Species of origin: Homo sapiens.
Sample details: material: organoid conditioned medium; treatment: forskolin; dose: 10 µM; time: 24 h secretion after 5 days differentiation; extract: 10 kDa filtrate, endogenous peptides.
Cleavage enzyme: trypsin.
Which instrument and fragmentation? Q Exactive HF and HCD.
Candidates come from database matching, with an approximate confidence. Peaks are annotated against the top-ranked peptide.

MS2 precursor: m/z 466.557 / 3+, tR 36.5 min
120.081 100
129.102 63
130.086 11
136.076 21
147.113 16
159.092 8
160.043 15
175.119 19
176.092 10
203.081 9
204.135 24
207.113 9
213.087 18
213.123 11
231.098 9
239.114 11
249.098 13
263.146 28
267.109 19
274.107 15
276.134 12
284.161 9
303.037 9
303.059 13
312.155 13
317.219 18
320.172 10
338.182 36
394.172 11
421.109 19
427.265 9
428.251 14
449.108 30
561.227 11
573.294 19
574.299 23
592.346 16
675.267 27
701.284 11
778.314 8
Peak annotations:
y1: 147.113
y2: 204.135
y3: 317.219
y5: 592.346
b5: 561.227
b6: 675.267
y1-H2O: 129.102
y1-NH3: 130.086
y4-H2O: 427.265
y4-NH3: 428.251
immonium F: 120.081
Peptide: SSRDDNMFQIGK
Conf.: confident
Modifications: none
Explained intensity: 41%
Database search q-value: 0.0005
Source protein: Activated RNA polymerase II transcriptional coactivator p15 (SUB1, P53999)
Location: 57-68
Taxon: Homo sapiens
Observed mass: 1396.649 Da